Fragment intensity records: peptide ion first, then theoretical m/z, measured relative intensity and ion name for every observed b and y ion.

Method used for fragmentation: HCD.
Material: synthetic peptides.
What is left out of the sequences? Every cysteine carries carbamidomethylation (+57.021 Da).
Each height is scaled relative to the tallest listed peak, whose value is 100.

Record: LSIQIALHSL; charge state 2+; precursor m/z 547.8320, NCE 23
132.1019	14	y1
201.1234	39	b2
219.1339	15	y2
314.2074	10	b3
356.1928	35	y3
391.2320	9	y7++
438.7687	16	b8++
442.2660	38	b4
447.7740	99	y8++
469.2769	18	y4
482.2847	12	b9++
491.2900	10	y9++
540.3140	94	y5
555.3501	30	b5
626.3872	12	b6
653.3981	94	y6
739.4713	14	b7
781.4567	100	y7
876.5302	13	b8
894.5407	49	y8
981.5728	45	y9

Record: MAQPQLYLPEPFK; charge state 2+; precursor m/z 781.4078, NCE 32
147.1128	6	y1
203.0849	21	b2
294.1812	6	y2
331.1435	27	b3
391.2340	62	y3
428.1962	2	b4
520.2766	3	y4
556.2548	1	b5
567.8134	1	y9++
616.3397	30	y10++
617.3293	92	y5
669.3389	2	b6
730.4134	27	y6
832.4022	1	b7
893.4767	34	y7
945.4863	1	b8
1006.5608	31	y8
1134.6194	10	y9
1231.6721	100	y10
1359.7307	1	y11
1430.7678	1	y12

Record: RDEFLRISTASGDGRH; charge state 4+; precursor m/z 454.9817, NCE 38
156.0768	78	y1
156.5926	1	y2++
185.1033	55	y3++
242.6168	23	y4++
271.1275	29	y5++
272.1353	23	b2
274.6268	1	b4++
312.1779	4	y2
314.6435	24	y6++
331.1689	3	b5++
334.1651	5	y10+++
339.8541	1	b8+++
350.1621	1	y7++
369.1993	100	y3
401.1779	36	b3
409.2194	79	b6++
423.8935	1	y12+++
465.7614	21	b7++
484.2263	45	y4
509.2774	61	b8++
541.2477	77	y5
548.2463	28	b4
554.6166	2	b15+++
559.8013	88	b9++
595.3198	33	b10++
628.2798	46	y6
638.8359	5	b11++
661.3304	11	b5
667.3466	5	b12++
699.3169	5	y7
724.8600	9	b13++
753.3708	2	b14++
1118.5953	1	b9

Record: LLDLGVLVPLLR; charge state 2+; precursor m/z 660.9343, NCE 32
175.1190	15	y1
227.1754	34	b2
288.2030	2	y2
342.2024	89	b3
401.2871	1	y3
405.2840	1	y7++
455.2864	3	b4
498.3398	52	y4
512.3079	8	b5
597.4083	42	y5
611.3763	9	b6
710.4923	90	y6
724.4603	2	b7
809.5607	28	y7
823.5287	1	b8
866.5822	100	y8
979.6663	25	y9
1094.6932	48	y10
1207.7772	2	y11

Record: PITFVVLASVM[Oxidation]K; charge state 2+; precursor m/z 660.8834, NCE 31
147.1128	30	y1
211.1441	67	b2
294.1482	31	y2
312.1918	56	b3
459.2602	39	b4
480.2487	37	y4
551.2858	28	y5
558.3286	30	b5
664.3698	41	y6
763.4382	57	y7
862.5067	32	y8
1009.5751	39	y9
1110.6228	100	y10

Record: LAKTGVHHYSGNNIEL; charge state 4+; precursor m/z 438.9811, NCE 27
132.1019	40	y1
185.1284	3	b2
261.1445	3	y2
313.2234	1	b3
384.5367	1	b11+++
414.2711	2	b4
422.5510	8	b12+++
422.7430	2	b8++
460.5653	19	b13+++
498.2600	1	b14+++
504.2747	3	b9++
541.2742	2	b15+++
547.7907	3	b10++
570.3610	1	b6
576.3015	9	b11++
602.3144	1	y5
633.3229	57	b12++
659.3359	2	y6
690.3444	100	b13++
707.4199	2	b7
746.8864	5	b14++
844.4788	1	b8
1007.5421	1	b9

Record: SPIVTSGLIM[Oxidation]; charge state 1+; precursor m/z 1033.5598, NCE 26
166.0532	5	y1
185.0921	1	b2
279.1373	18	y2
298.1761	13	b3
392.2214	3	y3
397.2445	22	b4
449.2428	8	y4
498.2922	22	b5
536.2748	20	y5
585.3243	9	b6
637.3225	37	y6
642.3457	25	b7
736.3909	17	y7
755.4298	100	b8
849.4750	2	y8
868.5139	66	b9
946.5278	1	y9